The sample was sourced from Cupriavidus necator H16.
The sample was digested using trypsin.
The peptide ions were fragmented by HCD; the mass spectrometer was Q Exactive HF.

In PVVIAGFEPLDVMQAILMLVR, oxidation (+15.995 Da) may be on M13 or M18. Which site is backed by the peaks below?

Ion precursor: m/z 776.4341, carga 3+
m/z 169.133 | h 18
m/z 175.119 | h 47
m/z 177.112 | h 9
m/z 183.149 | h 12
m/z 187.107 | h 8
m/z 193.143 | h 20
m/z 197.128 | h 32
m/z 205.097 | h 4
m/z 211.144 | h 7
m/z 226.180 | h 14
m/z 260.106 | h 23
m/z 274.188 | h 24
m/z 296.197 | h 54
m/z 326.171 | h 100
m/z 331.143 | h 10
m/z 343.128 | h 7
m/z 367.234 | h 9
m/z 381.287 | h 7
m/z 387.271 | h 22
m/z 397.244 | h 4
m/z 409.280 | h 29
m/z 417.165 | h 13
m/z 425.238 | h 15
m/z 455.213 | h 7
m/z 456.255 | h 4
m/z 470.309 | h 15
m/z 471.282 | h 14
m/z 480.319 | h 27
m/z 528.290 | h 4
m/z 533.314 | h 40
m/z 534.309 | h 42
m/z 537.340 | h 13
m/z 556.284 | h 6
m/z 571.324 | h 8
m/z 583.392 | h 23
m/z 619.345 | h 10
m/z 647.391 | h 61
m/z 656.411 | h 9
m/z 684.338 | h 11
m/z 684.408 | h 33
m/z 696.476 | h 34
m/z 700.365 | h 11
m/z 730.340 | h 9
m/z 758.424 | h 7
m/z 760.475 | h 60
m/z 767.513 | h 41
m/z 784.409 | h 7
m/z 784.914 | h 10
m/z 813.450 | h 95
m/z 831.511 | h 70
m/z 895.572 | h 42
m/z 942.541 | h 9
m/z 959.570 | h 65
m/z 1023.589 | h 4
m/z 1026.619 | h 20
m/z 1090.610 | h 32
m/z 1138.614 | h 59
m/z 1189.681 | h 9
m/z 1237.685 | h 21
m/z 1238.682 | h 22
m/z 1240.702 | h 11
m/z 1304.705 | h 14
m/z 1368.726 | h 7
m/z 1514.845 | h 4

Take y(5) at 647.391, y(7) at 831.511 and y(8) at 959.570: this evidence fits M18 and not M13. Answer: M18 (PVVIAGFEPLDVMQAILM[+15.9949]LVR).

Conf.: very high
Matched peaks: 326.171 -> int(PLD) | 813.450 -> b(8) | 831.511 -> y(7) | 959.570 -> y(8) | 647.391 -> y(5) | 760.475 -> y(6) | 1138.614 -> b(11) | 296.197 -> b(3) | 175.119 -> y(1) | 534.309 -> y(4) | 895.572 -> y(8)-CH4SO | 767.513 -> y(7)-CH4SO | 696.476 -> y(6)-CH4SO | 684.408 -> b(7) | 197.128 -> b(2) | 1090.610 -> y(9) | 409.280 -> b(4) | 480.319 -> b(5) | 274.188 -> y(2) | 583.392 -> y(5)-CH4SO | 260.106 -> int(MQ) | 387.271 -> y(3) | 1238.682 -> b(12) isotope | 1237.685 -> b(12) | 1026.619 -> y(9)-CH4SO | 169.133 -> a(2) | 425.238 -> int(PLDV) | 470.309 -> y(4)-CH4SO | 1304.705 -> y(11) | 537.340 -> b(6) | 183.149 -> int(PL-CO) | 1240.702 -> y(11)-CH4SO | 684.338 -> int(PLDVMQ) | 331.143 -> int(MQA) | 1189.681 -> y(10) | 942.541 -> y(8)-NH3 | 656.411 -> a(7) | 211.144 -> int(PL) | 381.287 -> a(4) | 1368.726 -> b(13) | 455.213 -> int(EPLD) | 556.284 -> int(PLDVM) | 205.097 -> int(GF) | 1514.845 -> y(13) | 1023.589 -> b(10)